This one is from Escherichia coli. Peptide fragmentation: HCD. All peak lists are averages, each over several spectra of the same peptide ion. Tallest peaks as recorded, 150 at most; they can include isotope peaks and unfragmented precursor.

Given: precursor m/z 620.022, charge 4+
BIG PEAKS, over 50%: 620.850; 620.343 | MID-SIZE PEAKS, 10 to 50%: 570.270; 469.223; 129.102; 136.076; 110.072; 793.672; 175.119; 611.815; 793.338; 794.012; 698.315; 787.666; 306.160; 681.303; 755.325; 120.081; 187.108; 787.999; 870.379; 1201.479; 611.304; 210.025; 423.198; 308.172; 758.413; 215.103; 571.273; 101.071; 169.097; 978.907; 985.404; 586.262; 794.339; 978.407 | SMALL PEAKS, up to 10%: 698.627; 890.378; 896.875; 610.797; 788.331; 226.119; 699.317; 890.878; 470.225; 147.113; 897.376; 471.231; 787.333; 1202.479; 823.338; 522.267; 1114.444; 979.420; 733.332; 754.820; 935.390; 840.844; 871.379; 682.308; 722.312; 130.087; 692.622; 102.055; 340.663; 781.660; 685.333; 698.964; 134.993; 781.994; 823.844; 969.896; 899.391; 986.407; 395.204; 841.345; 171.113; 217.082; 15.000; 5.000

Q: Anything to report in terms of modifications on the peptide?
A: No reportable modification.

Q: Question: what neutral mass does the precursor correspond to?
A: M = (m/z − 1.00728) × 4 = 2476.059 Da.

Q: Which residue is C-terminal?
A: R (arginine).

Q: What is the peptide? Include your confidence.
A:
1. VDGLHYFSDNKSEDGDQTYMR (confidence 0.99)

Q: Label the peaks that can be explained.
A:
101.071,imm(Q)
102.055,imm(E)
110.072,imm(H)
120.081,imm(F)
136.076,imm(Y)
171.113,GL internal
175.119,y1+
187.108,a2+
215.103,b2+
217.082,SE internal
306.160,y2+
308.172,GLH internal
340.663,y5-H2O++
423.198,DGLH internal
469.223,y3+
470.225,y3+ isotope
471.231,GLHY internal
522.267,b5+
570.270,y4+
571.273,y4+ isotope
681.303,y5-NH3+
682.308,y5-NH3+ isotope
685.333,b6+
722.312,y12++
793.338,y20+++
793.672,y20+++ isotope
794.012,y20+++ 2nd isotope
794.339,y20+++ 3rd isotope
823.338,y14++
823.844,y14++ isotope
870.379,y7+
871.379,y7+ isotope
890.378,b16++
890.878,b16++ isotope
896.875,y15++
897.376,y15++ isotope
969.896,y16-NH3++
978.407,y16++
978.907,y16++ isotope
979.420,y16++ 2nd isotope
985.404,y8+
986.407,y8+ isotope
1114.444,y9+
1201.479,y10+
1202.479,y10+ isotope

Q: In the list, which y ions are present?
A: y1, y2, y3, y4, y7, y8, y9, y10, y12, y14, y15, y16 and y20.

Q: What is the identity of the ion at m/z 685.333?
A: Ion: b6+. m/z: 685.333. Corresponds to the first 6 residues (VDGLHY), charge 1+.

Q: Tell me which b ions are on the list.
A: b2, b5, b6 and b16.